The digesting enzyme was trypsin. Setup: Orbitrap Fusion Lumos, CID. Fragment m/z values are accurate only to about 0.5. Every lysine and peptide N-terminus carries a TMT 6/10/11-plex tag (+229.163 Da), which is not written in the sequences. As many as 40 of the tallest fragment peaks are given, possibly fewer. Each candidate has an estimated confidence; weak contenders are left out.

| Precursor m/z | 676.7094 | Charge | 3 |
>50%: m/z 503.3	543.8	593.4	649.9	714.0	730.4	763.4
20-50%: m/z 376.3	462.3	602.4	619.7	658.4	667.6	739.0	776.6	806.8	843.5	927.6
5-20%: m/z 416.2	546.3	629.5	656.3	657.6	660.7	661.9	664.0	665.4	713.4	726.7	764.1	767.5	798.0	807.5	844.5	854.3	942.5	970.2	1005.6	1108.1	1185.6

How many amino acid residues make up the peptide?
15 residues long.

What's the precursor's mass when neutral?
2027.106 Da, where the mass equals 3 times (m/z − 1.00728).

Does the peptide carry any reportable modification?
No, there is none to report.

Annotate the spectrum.
416.2 -> y3 | 503.3 -> y4 | 602.4 -> y5 | 730.4 -> y6 | 942.5 -> y8 | 543.8 -> b7 2+ | 1185.6 -> b8 | 593.4 -> b8 2+ | 649.9 -> b9 2+ | 714.0 -> b10 2+ | 763.4 -> b11 2+ | 806.8 -> b12 2+ | 927.6 -> b14 2+ | 713.4 -> y6-NH3 | 798.0 -> b12-H2O 2+ | 462.3 -> b2-H2O or b6 2+ | 843.5 -> y7 or y14 2+

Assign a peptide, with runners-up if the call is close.
1. LHADQEYVLQVSLQR	99%

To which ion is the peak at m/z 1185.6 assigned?
The signal at m/z 1185.6 is annotated b8: the first 8 residues (LHADQEYV), charge 1+.